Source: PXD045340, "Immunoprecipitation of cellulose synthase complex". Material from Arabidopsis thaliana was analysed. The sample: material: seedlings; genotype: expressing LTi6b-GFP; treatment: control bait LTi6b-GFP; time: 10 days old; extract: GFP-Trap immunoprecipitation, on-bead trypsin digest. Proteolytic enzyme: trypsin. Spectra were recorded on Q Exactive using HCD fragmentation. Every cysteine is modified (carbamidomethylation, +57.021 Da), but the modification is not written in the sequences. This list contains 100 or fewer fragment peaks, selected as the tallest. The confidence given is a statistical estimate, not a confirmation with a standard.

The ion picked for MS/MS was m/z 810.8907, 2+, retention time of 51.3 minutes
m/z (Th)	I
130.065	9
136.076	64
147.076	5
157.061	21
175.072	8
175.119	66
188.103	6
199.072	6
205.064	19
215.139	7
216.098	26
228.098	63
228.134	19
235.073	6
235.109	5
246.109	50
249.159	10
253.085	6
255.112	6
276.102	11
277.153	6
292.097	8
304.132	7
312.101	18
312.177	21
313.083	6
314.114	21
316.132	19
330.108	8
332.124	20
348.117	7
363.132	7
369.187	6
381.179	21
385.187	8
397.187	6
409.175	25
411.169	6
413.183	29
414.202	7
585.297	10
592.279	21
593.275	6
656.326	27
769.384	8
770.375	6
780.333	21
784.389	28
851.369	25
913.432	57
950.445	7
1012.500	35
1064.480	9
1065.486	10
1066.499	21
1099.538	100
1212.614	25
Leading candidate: SSAYLSVEQACIHR, 99%
Formula: C68H109N21O23S
Mass error: -3.5 ppm
Explained intensity: 60%
Cleavages seen: 11 of 13
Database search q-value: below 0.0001
Precursor neutral mass: 1619.767 Da
Assignments: 136.08 imm. Y, 147.08 a2, 157.06 b2-H2O, 175.07 b2, 175.12 y1, 228.10 b3-H2O, 235.11 int. AY, 246.11 b3, 249.16 int. YL-CO, 277.15 int. YL, 312.18 y2, 381.18 a4, 409.18 b4, 585.30 y4, 656.33 y5, 784.39 y6, 913.43 y7, 1012.50 y8, 1099.54 y9, 1212.61 y10